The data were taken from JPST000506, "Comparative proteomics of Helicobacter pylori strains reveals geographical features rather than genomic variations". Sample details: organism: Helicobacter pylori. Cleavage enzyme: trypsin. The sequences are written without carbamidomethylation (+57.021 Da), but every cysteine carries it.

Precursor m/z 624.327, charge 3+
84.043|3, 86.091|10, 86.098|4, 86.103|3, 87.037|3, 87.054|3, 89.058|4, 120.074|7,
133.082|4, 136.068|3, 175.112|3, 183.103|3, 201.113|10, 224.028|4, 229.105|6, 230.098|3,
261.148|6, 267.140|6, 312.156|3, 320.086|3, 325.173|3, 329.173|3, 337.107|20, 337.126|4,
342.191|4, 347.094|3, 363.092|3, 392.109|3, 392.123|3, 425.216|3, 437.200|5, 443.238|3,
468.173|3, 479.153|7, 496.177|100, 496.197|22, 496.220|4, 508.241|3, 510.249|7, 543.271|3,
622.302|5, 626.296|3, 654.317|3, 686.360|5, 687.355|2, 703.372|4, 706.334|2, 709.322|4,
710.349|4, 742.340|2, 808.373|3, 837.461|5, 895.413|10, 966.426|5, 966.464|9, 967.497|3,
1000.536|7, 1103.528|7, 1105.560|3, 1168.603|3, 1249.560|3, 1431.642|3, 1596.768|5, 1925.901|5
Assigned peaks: -
Leading candidate: unknown
Precursor neutral mass: 1869.959 Da